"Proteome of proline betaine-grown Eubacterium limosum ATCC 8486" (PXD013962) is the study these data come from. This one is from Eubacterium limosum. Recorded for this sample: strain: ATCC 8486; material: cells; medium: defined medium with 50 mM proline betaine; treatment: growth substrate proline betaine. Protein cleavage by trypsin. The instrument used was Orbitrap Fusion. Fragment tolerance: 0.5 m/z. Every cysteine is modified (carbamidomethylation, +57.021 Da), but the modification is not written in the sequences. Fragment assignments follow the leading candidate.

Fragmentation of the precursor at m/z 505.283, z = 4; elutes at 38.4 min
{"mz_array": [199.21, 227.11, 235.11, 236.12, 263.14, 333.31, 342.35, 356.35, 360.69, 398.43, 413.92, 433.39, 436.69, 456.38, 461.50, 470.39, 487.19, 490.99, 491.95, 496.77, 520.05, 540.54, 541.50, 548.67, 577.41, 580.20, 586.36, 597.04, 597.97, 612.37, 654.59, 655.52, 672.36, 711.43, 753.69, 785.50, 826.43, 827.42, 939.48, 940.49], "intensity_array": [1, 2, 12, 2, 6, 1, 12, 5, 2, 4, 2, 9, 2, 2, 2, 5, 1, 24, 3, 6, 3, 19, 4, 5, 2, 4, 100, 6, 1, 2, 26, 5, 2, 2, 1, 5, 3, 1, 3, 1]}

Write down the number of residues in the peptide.
18 residues.

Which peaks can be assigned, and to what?
a(2) = 235.11 | b(2) = 263.14 | b(7)++ = 413.92 | y(8)++ = 433.39 | b(8)++ = 470.39 | y(9)++ = 490.99 | b(9)++ = 520.05 | y(10)++ = 540.54 | y(16)+++ = 586.36 | y(11)++ = 597.04 | y(12)++ = 654.59 | b(14)-H2O++ = 785.50 | b(7) = 826.43 | b(7) iso1 = 827.42 | b(8) = 939.48 | b(8) iso1 = 940.49

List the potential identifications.
  DFIHVVDLVDAHILGINK [0.85]
  DFIHVVDLVDAHILGLNK [0.10]
The I/L forms fit the peaks equally well.

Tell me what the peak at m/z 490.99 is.
You are looking at y(9)++ at m/z 490.99, which corresponds to the last 9 residues (DAHILGINK), charge 2+.

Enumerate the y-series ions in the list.
y8, y9, y10, y11, y12 and y16.

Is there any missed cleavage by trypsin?
None.

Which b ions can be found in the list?
b2, b7, b8 and b9.